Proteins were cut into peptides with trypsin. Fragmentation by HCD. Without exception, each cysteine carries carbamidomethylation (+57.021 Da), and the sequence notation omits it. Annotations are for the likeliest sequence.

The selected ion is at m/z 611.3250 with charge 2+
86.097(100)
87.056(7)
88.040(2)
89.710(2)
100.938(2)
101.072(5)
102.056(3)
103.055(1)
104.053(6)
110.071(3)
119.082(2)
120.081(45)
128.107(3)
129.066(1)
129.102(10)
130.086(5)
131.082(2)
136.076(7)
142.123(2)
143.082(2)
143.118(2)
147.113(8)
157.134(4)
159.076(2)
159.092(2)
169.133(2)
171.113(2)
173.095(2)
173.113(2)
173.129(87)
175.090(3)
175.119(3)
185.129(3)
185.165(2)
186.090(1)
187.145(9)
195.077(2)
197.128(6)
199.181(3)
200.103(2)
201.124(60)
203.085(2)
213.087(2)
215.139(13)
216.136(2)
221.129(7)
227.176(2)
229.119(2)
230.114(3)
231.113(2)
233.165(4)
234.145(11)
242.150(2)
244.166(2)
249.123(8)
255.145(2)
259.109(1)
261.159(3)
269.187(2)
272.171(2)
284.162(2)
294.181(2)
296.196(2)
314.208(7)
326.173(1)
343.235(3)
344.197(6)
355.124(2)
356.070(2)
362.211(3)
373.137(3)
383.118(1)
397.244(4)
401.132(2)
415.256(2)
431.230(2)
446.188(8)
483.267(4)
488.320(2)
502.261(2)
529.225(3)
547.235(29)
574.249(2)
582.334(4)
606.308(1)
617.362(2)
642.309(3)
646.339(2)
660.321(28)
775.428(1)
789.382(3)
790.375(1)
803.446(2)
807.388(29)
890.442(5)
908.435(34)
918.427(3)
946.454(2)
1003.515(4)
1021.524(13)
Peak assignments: 86.097 immonium L/I, 88.040 immonium D, 120.081 immonium F, 129.102 y1-H2O, 130.086 y1-NH3, 147.113 y1, 173.129 a2, 187.145 internal-LT-CO, 197.128 internal-LT-H2O, 199.181 internal-LL-CO, 201.124 b2, 215.139 internal-LT, 216.136 y2-H2O, 221.129 internal-TF-CO, 227.176 internal-LL, 231.113 internal-TF-H2O, 233.165 internal-FL-CO, 234.145 y2, 249.123 internal-TF, 261.159 internal-FL, 296.196 b3-H2O, 314.208 b3, 397.244 b4-H2O, 401.132 internal-TN[Ammonia-loss]DS, 415.256 b4, 446.188 y4, 502.261 y9-H2O++, 529.225 y5-H2O, 547.235 y5, 642.309 y6-H2O, 660.321 y6, 789.382 y7-H2O, 807.388 y7, 908.435 y8, 1003.515 y9-H2O, 1021.524 y9
Match: SLLTFLTN[Ammonia-loss]DSK (0.75)